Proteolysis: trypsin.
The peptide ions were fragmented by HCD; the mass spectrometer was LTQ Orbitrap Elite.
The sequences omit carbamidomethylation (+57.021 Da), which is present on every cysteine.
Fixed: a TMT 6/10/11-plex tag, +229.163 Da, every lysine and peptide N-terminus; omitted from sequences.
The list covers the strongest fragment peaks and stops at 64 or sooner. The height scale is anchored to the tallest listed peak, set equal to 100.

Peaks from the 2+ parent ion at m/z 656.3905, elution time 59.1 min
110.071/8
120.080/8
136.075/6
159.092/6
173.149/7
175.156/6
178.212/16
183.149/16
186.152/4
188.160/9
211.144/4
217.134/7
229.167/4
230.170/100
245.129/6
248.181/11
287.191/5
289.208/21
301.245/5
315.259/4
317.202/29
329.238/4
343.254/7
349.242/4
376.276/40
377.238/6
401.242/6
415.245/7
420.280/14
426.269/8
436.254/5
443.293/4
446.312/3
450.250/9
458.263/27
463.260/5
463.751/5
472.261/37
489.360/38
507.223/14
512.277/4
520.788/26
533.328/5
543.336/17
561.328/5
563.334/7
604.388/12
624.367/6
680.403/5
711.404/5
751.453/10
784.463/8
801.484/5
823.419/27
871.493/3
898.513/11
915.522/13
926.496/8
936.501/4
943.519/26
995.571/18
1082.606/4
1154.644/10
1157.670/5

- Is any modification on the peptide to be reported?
  None to report.

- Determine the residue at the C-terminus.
  Lysine, symbol K.

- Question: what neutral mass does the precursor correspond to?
  (m/z − 1.00728) × 2 = 1310.766 Da.

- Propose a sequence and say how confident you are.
  SPFFDIK [0.99]

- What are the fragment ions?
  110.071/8 [?]
120.080/8 [F immonium]
136.075/6 [?]
159.092/6 [?]
173.149/7 [?]
175.156/6 [?]
178.212/16 [?]
183.149/16 [?]
186.152/4 [?]
188.160/9 [?]
211.144/4 [?]
217.134/7 [?]
229.167/4 [?]
230.170/100 [whole tag]
245.129/6 [?]
248.181/11 [?]
287.191/5 [?]
289.208/21 [a1]
301.245/5 [?]
315.259/4 [?]
317.202/29 [b1]
329.238/4 [?]
343.254/7 [?]
349.242/4 [?]
376.276/40 [y1]
377.238/6 [?]
401.242/6 [?]
415.245/7 [?]
420.280/14 [?]
426.269/8 [?]
436.254/5 [?]
443.293/4 [?]
446.312/3 [?]
450.250/9 [?]
458.263/27 [?]
463.260/5 [?]
463.751/5 [?]
472.261/37 [?]
489.360/38 [y2]
507.223/14 [internal PFFD]
512.277/4 [?]
520.788/26 [?]
533.328/5 [a3]
543.336/17 [?]
561.328/5 [b3]
563.334/7 [?]
604.388/12 [y3]
624.367/6 [?]
680.403/5 [?]
711.404/5 [?]
751.453/10 [y4]
784.463/8 [?]
801.484/5 [?]
823.419/27 [b5]
871.493/3 [?]
898.513/11 [y5]
915.522/13 [?]
926.496/8 [?]
936.501/4 [b6]
943.519/26 [?]
995.571/18 [y6]
1082.606/4 [?]
1154.644/10 [?]
1157.670/5 [?]

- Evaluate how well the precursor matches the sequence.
  By calculation the m/z is 656.3893, which means an error of +1.8 ppm.

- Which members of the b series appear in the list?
  b1, b3, b5 and b6.

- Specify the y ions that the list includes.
  y1, y2, y3, y4, y5 and y6.